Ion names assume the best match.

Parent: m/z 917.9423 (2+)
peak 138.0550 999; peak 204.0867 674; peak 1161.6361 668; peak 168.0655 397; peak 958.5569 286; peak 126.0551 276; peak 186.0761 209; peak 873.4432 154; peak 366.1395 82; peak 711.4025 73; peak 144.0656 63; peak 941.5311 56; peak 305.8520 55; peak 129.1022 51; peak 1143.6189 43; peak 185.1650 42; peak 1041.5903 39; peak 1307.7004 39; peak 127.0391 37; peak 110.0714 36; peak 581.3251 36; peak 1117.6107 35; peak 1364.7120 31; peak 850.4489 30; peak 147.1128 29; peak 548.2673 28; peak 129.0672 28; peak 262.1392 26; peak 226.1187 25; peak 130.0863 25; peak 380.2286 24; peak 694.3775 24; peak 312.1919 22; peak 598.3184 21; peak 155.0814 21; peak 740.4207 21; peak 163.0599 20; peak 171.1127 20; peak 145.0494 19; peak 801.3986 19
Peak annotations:
y1 +K: 147.11
b3 +TPL: 312.19
b6 +TAN: 598.32
b7 +I: 711.40
y1-H2O: 129.10
y1-NH3: 130.09
b7-NH3: 694.38
a2: 171.11
oxonium HexNAc fragment: 138.06
oxonium HexNAc fragment: 144.07
oxonium HexNAc-2H2O: 168.07
oxonium HexNAc-H2O: 186.08
oxonium HexNAc: 204.09
oxonium HexHexNAc: 366.14
Y1++: 581.33
Y0: 958.56
Y1: 1161.64
Y1+Fuc: 1307.70
Y2: 1364.71
Peptide call: TPLTAN[Glycan:HexNAc2Hex2Fuc1]ITK (90%)
Modifications: an N-glycan of composition HexNAc2Hex2Fuc1 on N6
Molecular formula: C76H131N13O38
Theoretical neutral mass: 1833.8718 Da
Mass error: -1.0 ppm
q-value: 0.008
Precursor neutral mass: 1833.870 Da
Order not shown by the fragments: T1-L3, T4-N6

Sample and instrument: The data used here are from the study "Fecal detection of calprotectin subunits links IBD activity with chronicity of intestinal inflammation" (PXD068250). The biological material was derived from Homo sapiens. Proteins were cut into peptides with trypsin. Spectra were recorded on Orbitrap Eclipse using HCD fragmentation.